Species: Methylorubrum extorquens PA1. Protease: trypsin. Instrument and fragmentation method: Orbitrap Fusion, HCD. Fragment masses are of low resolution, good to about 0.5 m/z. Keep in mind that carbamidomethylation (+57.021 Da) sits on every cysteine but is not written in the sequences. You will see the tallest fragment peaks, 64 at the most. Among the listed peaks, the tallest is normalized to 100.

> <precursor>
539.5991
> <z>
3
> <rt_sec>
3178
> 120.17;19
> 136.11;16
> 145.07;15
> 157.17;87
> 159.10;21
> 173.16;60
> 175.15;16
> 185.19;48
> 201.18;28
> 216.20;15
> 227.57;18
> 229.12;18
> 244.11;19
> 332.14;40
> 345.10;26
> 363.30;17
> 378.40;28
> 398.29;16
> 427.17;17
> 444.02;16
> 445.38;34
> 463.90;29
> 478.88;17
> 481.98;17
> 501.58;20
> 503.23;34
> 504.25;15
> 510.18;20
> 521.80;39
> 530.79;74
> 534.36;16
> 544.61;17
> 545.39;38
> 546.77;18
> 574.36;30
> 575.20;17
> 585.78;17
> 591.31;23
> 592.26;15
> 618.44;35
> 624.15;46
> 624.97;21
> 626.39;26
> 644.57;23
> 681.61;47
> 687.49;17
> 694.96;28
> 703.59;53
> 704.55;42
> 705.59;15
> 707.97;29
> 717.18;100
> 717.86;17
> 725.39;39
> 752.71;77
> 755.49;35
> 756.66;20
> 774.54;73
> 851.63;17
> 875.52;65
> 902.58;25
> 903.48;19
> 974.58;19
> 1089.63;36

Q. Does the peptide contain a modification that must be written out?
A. None to report.

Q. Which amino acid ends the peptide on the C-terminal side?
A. Arginine, symbol R.

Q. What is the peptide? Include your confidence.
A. IAADGTWFHDGSAIR (prob. 0.99)

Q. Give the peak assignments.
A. 175.15: y1, 503.23: y5, 618.44: y6, 755.49: y7, 378.40: y7++, 902.58: y8, 624.15: y11++, 681.61: y12++, 717.18: y13++, 752.71: y14++, 185.19: b2, 157.17: a2 or y1-H2O, 120.17: immonium F, 159.10: immonium W, 504.25: y5 13C, 756.66: y7 13C

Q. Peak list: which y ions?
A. y1, y5, y6, y7, y8, y11, y12, y13 and y14.

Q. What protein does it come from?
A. DUF1285 domain-containing protein (KEC54_08480, A0AAX3WIZ1), residues 44 to 58; number of other genes with the same peptide: 2.

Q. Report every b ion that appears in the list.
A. b2.

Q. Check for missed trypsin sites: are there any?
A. No missed cleavages.